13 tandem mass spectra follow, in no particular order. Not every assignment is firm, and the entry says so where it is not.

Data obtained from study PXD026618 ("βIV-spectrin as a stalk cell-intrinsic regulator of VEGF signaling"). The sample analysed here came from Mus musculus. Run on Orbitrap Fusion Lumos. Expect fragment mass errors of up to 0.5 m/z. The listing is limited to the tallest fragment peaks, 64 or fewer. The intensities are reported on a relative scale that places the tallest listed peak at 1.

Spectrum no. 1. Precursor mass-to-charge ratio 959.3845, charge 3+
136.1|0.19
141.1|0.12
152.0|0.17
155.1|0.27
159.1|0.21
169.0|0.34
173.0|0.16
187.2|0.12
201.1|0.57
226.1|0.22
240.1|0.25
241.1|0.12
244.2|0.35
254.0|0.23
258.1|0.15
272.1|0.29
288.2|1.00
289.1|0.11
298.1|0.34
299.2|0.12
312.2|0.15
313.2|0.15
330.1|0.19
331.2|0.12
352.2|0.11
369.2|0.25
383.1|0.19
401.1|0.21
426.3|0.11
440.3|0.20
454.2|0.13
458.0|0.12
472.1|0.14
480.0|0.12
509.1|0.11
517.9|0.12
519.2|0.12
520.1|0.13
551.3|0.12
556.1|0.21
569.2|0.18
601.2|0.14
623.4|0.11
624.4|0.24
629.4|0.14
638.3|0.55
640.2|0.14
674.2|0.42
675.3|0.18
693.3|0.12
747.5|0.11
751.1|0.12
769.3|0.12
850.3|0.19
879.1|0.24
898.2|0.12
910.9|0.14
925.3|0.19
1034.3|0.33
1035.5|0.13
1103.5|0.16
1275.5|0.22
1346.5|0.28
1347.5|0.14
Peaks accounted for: none made
Best match: unknown

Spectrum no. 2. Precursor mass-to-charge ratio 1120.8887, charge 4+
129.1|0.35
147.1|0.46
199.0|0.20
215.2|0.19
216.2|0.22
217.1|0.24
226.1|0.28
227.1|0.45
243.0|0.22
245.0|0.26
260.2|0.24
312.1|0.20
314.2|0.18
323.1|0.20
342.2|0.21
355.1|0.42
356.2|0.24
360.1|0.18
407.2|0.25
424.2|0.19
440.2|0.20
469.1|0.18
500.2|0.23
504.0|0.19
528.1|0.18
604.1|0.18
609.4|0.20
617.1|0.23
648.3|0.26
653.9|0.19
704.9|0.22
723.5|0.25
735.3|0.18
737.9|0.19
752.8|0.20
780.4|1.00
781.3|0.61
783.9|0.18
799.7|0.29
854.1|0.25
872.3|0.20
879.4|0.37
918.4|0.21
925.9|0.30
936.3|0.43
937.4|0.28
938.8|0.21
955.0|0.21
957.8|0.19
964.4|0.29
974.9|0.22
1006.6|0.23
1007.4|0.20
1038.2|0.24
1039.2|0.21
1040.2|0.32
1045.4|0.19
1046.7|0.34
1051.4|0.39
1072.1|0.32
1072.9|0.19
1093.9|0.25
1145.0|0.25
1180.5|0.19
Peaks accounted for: none made
Best match: unidentified

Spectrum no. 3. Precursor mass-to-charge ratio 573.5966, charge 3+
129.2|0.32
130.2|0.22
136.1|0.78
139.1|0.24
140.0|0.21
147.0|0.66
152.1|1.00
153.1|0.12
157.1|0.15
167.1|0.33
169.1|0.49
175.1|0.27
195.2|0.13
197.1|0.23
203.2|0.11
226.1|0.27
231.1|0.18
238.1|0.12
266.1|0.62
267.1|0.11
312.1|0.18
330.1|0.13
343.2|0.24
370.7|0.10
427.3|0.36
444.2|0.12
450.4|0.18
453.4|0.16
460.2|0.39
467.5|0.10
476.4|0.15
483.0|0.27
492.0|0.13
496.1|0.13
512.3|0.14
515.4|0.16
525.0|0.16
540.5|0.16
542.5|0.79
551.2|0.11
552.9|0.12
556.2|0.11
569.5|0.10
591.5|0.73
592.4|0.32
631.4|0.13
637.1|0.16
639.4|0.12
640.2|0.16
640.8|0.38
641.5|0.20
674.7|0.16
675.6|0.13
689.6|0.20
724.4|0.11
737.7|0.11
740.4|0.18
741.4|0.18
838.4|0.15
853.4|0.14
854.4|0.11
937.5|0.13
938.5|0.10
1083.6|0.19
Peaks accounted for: 129.2 [y1-H2O], 147.0 [y1], 157.1 [b2-H2O], 175.1 [b2], 343.2 [y3], 370.7 [y7-H3PO4^2], 427.3 [y8-H3PO4^2 or y12-H3PO4^3], 460.2 [y12^3], 476.4 [y8^2], 542.5 [y10-H3PO4^2], 591.5 [y10^2], 639.4 [y6-H3PO4 or b6], 640.8 [y11^2], 689.6 [y12^2], 740.4 [y7-H3PO4], 838.4 [y7], 1083.6 [y10-H3PO4]
Best match: SSS(ph)PVTELTARS(ph)PVK
Certainty: likely, 70%
Alternative assignments: SSS(ph)PVTELT(ph)ARSPVK - unlikely, 10%; S(ph)SSPVTELTARS(ph)PVK - unlikely, 10%; SS(ph)SPVTELTARS(ph)PVK - unlikely, 5%
Source protein: Serine/arginine repetitive matrix protein 2 (Srrm2, Q8BTI8)

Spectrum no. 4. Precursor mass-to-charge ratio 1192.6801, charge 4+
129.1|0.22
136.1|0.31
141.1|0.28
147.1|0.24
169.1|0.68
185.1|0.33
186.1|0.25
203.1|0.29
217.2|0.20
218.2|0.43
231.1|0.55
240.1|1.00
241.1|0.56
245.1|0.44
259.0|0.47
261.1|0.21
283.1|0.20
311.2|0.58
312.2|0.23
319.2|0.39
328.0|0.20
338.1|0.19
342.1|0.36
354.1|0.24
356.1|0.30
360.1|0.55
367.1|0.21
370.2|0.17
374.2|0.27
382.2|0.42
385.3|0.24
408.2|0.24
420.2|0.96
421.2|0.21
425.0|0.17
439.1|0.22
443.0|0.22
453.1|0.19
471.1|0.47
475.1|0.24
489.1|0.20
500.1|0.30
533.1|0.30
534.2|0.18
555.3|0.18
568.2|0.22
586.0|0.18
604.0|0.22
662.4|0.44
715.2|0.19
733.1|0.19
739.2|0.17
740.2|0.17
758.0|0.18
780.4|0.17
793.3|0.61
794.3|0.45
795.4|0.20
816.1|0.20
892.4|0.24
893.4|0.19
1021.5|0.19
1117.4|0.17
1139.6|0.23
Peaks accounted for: none made
Best match: unknown

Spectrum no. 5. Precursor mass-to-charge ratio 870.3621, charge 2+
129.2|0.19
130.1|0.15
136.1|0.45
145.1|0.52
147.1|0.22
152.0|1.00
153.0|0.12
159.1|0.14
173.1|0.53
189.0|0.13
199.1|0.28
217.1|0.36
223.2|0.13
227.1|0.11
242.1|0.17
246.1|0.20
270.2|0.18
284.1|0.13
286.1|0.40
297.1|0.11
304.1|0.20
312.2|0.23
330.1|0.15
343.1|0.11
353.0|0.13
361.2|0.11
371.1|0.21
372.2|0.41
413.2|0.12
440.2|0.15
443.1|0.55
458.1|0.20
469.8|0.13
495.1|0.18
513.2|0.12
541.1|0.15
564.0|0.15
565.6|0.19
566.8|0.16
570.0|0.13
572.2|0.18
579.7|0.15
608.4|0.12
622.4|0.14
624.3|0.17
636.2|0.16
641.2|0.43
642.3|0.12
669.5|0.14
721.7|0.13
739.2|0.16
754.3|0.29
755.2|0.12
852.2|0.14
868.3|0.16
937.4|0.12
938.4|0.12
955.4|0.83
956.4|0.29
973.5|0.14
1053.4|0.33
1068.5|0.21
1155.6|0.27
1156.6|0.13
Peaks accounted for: 129.2 [y1-H2O], 145.1 [a2], 147.1 [y1], 173.1 [b2], 242.1 [b3-H3PO4], 246.1 [y2], 312.2 [a3], 371.1 [b4-H3PO4], 372.2 [y4-H3PO4], 413.2 [y3], 443.1 [y5-H3PO4], 458.1 [b5-H3PO4], 541.1 [y5], 572.2 [y6-H3PO4], 641.2 [a6], 739.2 [y7-H2O or b7-NH3], 852.2 [b8-H2O or y8-H2O], 973.5 [y10-H3PO4], 1053.4 [b10-NH3 or y10-H2O]
Best match: TAS(ph)ESISNLSEAGS(ph)VK
Certainty: likely, 65%
Alternative assignments: TASESISNLS(ph)EAGS(ph)VK - unlikely, 10%; TASES(ph)ISNLSEAGS(ph)VK - unlikely, 10%
Source protein: CAP-Gly domain-containing linker protein 1 (Clip1, Q922J3)

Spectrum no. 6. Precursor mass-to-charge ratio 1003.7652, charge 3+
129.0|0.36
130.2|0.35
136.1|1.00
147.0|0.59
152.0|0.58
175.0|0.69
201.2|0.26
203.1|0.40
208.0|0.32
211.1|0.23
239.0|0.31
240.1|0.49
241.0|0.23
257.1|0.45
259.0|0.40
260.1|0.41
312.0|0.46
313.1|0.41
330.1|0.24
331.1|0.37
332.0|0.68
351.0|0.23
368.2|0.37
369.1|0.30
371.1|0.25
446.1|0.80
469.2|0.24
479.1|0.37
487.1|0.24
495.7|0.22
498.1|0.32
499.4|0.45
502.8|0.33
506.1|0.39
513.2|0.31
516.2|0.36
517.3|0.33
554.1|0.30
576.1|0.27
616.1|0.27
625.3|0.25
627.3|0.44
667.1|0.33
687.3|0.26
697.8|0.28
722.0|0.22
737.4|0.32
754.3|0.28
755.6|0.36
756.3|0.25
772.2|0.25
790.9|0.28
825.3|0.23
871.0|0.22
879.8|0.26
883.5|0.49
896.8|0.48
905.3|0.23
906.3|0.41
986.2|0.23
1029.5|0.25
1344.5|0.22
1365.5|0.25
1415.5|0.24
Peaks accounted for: none made
Best match: unknown

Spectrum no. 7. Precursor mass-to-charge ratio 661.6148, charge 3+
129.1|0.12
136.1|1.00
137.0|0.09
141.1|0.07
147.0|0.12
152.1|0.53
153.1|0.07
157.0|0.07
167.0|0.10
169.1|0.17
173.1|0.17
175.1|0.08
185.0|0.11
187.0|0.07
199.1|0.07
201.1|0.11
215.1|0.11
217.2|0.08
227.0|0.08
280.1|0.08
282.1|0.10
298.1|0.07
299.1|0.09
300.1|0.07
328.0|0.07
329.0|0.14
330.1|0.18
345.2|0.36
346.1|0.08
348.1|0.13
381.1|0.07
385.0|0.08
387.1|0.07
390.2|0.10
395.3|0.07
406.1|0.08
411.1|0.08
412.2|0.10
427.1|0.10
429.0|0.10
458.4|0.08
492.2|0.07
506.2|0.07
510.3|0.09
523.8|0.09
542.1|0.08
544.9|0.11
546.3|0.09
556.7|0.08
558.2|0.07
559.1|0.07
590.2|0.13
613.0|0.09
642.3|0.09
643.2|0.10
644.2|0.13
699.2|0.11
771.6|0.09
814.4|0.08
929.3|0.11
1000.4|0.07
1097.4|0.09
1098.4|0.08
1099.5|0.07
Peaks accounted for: 129.1 [y1-H2O], 147.0 [y1], 173.1 [y3^2], 187.0 [a2], 215.1 [b2], 345.2 [y3], 381.1 [b4-H2O], 458.4 [y4], 642.3 [y6], 643.2 [b6], 699.2 [y7], 814.4 [y8], 929.3 [y9]
Best match: VDPSLMEDS(ph)DDGPSLPTK
Certainty: possible, 60%
Alternative assignments: VDPS(ph)LMEDSDDGPSLPTK - possible, 40%
Source protein: Protein RER1 (Rer1, Q9CQU3)

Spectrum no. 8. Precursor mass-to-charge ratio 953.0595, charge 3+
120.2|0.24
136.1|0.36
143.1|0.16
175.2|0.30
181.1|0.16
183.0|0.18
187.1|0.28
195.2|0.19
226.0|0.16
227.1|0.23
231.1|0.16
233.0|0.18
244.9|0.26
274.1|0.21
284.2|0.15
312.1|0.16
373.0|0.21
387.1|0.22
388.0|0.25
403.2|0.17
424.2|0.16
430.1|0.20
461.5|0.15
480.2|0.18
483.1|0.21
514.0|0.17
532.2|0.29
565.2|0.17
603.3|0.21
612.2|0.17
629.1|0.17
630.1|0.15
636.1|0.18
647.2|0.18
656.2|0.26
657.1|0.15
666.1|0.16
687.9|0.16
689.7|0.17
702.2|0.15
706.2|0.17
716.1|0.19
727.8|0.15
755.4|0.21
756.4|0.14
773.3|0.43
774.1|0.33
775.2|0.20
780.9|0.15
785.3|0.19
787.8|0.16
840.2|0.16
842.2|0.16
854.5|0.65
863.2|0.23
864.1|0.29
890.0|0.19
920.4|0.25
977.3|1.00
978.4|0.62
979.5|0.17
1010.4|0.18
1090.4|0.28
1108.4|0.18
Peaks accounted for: none made
Best match: unassigned

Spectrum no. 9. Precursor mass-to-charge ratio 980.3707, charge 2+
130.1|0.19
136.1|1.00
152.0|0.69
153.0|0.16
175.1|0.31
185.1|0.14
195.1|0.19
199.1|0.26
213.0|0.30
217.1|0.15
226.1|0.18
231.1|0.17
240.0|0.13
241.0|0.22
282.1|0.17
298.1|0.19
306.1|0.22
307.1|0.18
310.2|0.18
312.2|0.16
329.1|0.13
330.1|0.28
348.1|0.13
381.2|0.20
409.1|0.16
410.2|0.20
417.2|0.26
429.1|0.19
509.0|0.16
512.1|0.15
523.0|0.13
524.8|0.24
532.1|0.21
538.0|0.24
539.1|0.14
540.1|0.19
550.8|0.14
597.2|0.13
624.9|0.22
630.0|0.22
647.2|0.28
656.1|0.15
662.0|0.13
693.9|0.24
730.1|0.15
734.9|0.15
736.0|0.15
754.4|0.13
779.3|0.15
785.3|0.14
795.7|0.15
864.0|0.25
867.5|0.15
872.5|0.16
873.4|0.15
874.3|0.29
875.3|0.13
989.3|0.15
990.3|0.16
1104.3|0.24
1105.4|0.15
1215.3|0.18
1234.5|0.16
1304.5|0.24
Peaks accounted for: 175.1 [y1], 213.0 [b2-H2O], 231.1 [b2], 417.2 [y3], 429.1 [b4-H3PO4], 509.0 [b4-H2O], 532.1 [y4], 647.2 [y5], 656.1 [b5], 874.3 [y7], 875.3 [y7+i], 989.3 [y8], 1104.3 [y9], 1105.4 [y9+i], 1215.3 [b11-H3PO4], 1304.5 [y11]
Best match: ETES(ph)EAEDDNLDDLER
Certainty: likely, 80%
Alternative assignments: ET(ph)ESEAEDDNLDDLER - unlikely, 15%
Source protein: Serine/arginine repetitive matrix protein 1 (Srrm1, Q52KI8)

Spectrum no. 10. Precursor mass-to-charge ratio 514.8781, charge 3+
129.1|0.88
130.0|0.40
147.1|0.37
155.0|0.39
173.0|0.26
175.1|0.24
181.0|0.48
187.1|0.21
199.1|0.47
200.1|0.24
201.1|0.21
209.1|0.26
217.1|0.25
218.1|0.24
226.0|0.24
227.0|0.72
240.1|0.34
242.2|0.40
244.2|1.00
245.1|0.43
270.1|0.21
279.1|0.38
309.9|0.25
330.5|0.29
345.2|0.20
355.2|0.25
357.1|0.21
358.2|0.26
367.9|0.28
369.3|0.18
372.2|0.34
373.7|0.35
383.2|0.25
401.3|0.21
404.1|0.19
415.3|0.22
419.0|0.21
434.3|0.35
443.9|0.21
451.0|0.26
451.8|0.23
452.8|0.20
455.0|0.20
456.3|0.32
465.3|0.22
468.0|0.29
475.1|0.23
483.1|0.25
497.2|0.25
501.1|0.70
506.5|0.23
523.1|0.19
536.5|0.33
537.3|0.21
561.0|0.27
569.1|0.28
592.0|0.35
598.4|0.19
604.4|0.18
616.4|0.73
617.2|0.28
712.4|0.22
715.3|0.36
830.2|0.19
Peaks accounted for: 129.1 [y1-H2O], 147.1 [y1], 217.1 [a2], 227.0 [b2-H2O], 244.2 [y2], 355.2 [y3-NH3], 358.2 [y6^2], 372.2 [y3], 415.3 [b8-H3PO4^2], 616.4 [y5], 617.2 [y5+i], 715.3 [y6]
Best match: EDEAS(ph)TDVDEKPK
Certainty: likely, 65%
Alternative assignments: EDEAST(ph)DVDEKPK - unlikely, 35%
Source protein: Monocarboxylate transporter 1 (Slc16a1, P53986)

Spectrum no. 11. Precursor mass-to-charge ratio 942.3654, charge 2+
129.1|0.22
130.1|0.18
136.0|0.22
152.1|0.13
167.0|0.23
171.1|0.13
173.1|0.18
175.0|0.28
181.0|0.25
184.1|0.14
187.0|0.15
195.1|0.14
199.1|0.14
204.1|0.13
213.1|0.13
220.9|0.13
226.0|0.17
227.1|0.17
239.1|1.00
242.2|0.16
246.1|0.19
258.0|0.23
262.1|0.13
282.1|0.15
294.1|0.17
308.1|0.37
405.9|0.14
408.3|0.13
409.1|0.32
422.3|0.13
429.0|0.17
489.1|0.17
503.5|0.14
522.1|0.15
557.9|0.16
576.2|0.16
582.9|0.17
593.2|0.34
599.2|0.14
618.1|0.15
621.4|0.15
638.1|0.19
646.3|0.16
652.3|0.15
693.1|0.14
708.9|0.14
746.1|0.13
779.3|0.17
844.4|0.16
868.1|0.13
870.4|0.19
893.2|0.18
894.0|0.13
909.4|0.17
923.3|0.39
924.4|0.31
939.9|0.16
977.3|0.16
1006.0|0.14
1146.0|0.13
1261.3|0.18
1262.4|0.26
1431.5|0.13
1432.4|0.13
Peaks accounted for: 175.0 [y1], 239.1 [b2], 262.1 [y2], 308.1 [b3-H3PO4], 409.1 [y3], 489.1 [b4-H3PO4 or y4-NH3], 576.2 [y5-NH3 or b5-H3PO4], 593.2 [y5], 779.3 [y7], 893.2 [precursor-H3PO4^2], 923.3 [y9]
Best match: THS(ph)T(ph)SSSIGSGESPFSR
Certainty: unlikely, 30%
Alternative assignments: THS(ph)TS(ph)SSIGSGESPFSR - unlikely, 30%; THS(ph)TSS(ph)SIGSGESPFSR - unlikely, 10%; THS(ph)TSSS(ph)IGSGESPFSR - unlikely, 10%

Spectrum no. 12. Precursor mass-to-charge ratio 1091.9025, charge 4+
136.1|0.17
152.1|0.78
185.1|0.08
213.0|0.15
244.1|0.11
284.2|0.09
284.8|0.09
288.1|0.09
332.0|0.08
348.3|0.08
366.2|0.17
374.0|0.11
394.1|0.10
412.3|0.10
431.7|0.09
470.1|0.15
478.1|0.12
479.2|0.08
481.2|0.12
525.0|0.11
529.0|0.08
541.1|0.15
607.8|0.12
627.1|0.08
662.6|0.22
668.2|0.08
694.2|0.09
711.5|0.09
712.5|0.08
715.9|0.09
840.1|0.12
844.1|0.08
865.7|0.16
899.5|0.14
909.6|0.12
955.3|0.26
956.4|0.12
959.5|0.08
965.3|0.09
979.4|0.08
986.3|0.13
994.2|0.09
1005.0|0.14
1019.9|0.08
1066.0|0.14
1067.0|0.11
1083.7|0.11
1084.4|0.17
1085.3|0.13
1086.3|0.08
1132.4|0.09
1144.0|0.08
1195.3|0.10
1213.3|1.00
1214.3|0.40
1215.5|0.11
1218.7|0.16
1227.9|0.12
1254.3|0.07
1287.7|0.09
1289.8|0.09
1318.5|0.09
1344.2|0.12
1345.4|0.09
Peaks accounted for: none made
Best match: not identified

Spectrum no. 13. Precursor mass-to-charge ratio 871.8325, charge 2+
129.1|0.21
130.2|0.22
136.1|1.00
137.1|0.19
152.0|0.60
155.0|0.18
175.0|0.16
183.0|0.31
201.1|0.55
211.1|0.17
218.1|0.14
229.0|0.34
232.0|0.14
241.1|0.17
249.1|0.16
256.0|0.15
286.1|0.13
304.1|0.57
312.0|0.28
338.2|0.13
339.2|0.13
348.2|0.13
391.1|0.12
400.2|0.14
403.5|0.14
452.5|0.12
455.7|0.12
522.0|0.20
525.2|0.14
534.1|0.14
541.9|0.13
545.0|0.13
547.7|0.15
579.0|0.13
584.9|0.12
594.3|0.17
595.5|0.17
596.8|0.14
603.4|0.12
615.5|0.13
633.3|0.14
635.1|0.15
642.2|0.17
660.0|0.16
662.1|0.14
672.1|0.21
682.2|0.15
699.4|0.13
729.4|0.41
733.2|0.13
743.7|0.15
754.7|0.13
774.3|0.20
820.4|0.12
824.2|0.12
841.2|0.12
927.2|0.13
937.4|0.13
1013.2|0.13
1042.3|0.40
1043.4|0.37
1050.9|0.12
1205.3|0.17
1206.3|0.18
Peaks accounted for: 175.0 [y1], 201.1 [a2], 211.1 [b2-H2O], 229.0 [b2], 286.1 [y2-H2O], 304.1 [y2], 682.2 [b5-H2O], 729.4 [y7-H3PO4], 1043.4 [y9]
Best match: EVLY(ph)DSEGLS(ph)ADER
Certainty: likely, 75%
Alternative assignments: EVLYDS(ph)EGLS(ph)ADER - unlikely, 20%
Source protein: Splicing factor, arginine/serine-rich 19 (Scaf1, Q5U4C3)